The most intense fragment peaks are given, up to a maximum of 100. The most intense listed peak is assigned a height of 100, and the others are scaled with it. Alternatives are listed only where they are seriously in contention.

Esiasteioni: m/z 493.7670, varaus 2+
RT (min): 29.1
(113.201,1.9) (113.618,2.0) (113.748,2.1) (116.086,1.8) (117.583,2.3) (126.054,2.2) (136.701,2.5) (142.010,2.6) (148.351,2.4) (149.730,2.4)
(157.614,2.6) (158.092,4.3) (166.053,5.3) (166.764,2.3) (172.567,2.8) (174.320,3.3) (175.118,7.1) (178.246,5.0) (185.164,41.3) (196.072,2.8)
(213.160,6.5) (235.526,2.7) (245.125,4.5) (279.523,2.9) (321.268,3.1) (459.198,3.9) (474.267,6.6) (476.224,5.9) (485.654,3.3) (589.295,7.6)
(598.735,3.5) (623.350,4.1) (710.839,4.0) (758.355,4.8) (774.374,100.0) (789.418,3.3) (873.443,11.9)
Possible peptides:
1) LVGQDEAVR [confident, 99%]
Modifications: none; Molecular formula: C41H71N13O15; Calculated mass: 985.5193 Da; Mass error: +0.2 ppm; Intensity explained: 67%; Cleavages seen: 5 of 8; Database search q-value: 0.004; Observed mass: 985.519 Da; Order taken from the database: G3-Q4, E6-V8
Marked peaks: 175.118 = y1, 474.267 = y4, 589.295 = y5, 774.374 = y7, 873.443 = y8, 213.160 = b2, 158.092 = y1-NH3, 185.164 = a2

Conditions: Enzyme used for proteolysis: trypsin.